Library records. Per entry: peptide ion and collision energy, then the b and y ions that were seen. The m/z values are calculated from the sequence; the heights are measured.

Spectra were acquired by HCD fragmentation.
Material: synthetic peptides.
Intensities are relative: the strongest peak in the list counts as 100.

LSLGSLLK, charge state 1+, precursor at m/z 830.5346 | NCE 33
147.113 36 [y1],
201.123 30 [b2],
260.197 70 [y2],
314.207 14 [b3],
371.229 55 [b4],
373.281 77 [y3],
458.261 91 [b5],
460.313 57 [y4],
517.334 100 [y5],
571.345 91 [b6],
630.419 89 [y6],
684.429 32 [b7],
717.451 57 [y7]

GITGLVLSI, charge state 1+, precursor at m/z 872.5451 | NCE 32
171.113 6 [b2],
219.134 21 [y2],
272.160 66 [b3],
329.182 67 [b4],
332.218 7 [y3],
442.266 93 [b5],
541.334 100 [b6],
654.419 12 [b7]

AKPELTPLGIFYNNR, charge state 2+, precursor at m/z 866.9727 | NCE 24
200.139 6 [b2],
426.235 2 [b4],
539.319 4 [b5],
547.293 2 [y9 2+],
566.268 2 [y4],
597.817 1 [y10 2+],
640.366 12 [b6],
713.337 4 [y5],
767.407 100 [y13 2+],
826.421 2 [y6],
831.454 3 [y14 2+],
850.503 1 [b8],
883.442 5 [y7],
1020.609 2 [b10],
1093.579 34 [y9],
1194.627 10 [y10],
1307.711 4 [y11],
1436.753 1 [y12],
1533.806 7 [y13]

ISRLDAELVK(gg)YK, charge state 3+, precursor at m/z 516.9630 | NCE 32
147.113 8 [y1],
201.123 1 [b2],
293.171 2 [b5 2+],
310.176 28 [y2],
326.195 4 [y4 2+],
328.690 1 [b6 2+],
357.224 4 [b3],
382.737 3 [y5 2+],
393.211 7 [b7 2+],
449.753 2 [b8 2+],
470.309 2 [b4],
552.314 78 [y3],
585.336 24 [b5],
651.382 60 [y4],
656.373 31 [b6],
674.883 2 [y10 2+],
718.399 26 [y11 2+],
764.466 23 [y5],
785.415 100 [b7],
893.509 2 [y6],
898.499 32 [b8],
964.546 1 [y7],
997.568 5 [b9]

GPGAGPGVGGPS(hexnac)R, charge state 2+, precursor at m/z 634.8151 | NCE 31
155.081 19 [b2],
175.119 5 [y1],
212.103 31 [b3],
283.140 44 [b4],
340.162 42 [b5],
437.214 2 [b6],
465.230 15 [y2],
493.749 4 [y9 2+],
494.236 7 [b7],
562.283 5 [y3],
593.304 17 [b8],
606.304 12 [y12 2+],
619.305 10 [y4],
650.326 2 [b9],
676.326 66 [y5],
775.394 10 [y6],
832.416 11 [y7],
929.469 99 [y8],
986.490 100 [y9],
1057.527 10 [y10],
1114.549 30 [y11]

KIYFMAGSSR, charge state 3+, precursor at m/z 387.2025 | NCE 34
175.095 3 [y3 2+],
175.119 60 [y1],
242.186 4 [b2],
262.151 12 [y2],
349.183 17 [y3],
405.250 10 [b3],
406.204 100 [y4],
477.242 88 [y5],
552.318 30 [b4],
608.282 5 [y6],
683.359 9 [b5]

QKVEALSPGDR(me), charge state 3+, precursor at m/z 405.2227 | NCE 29
189.135 20 [y1],
229.622 71 [y4 2+],
273.138 8 [y5 2+],
304.162 4 [y2],
356.229 2 [b3],
361.183 35 [y3],
458.236 100 [y4],
545.268 35 [y5],
556.309 7 [b5],
658.352 2 [y6],
669.393 3 [b6]

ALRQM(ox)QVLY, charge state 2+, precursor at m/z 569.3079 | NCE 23
182.081 21 [y1],
185.128 1 [b2],
295.165 43 [y2],
341.230 3 [b3],
372.695 17 [b6 2+],
394.234 2 [y3],
422.229 100 [b7 2+],
469.288 1 [b4],
478.771 69 [b8 2+],
522.292 1 [y4],
616.324 4 [b5],
744.382 12 [b6],
843.451 70 [b7],
953.487 2 [y7],
956.535 22 [b8]

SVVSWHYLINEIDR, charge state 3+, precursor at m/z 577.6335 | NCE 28
175.119 4 [y1],
187.108 26 [b2],
286.176 3 [b3],
290.146 2 [y2],
403.230 5 [y3],
532.273 3 [y4],
586.807 20 [y9 2+],
646.315 18 [y5],
679.846 10 [y10 2+],
723.362 29 [y11 2+],
759.400 10 [y6],
772.896 100 [y12 2+],
859.410 2 [b7],
872.484 12 [y7],
972.494 4 [b8],
1035.547 17 [y8],
1172.606 4 [y9]

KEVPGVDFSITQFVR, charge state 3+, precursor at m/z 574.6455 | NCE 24
175.119 11 [y1],
258.145 1 [b2],
274.187 7 [y2],
275.161 1 [y4 2+],
325.685 14 [y5 2+],
357.213 28 [b3],
382.227 4 [y6 2+],
421.256 22 [y3],
425.743 2 [y7 2+],
436.729 4 [b8 2+],
480.245 10 [b9 2+],
499.277 5 [y8 2+],
511.287 6 [b5],
536.787 3 [b10 2+],
549.314 27 [y4],
556.790 2 [y9 2+],
587.311 7 [b11 2+],
610.356 12 [b6],
650.362 100 [y5],
683.362 8 [y12 2+],
724.875 3 [b13 2+],
725.383 40 [b7],
763.446 29 [y6],
850.478 28 [y7],
872.451 13 [b8],
959.483 22 [b9],
997.547 6 [y8],
1072.567 8 [b10],
1112.573 3 [y9],
1173.615 2 [b11]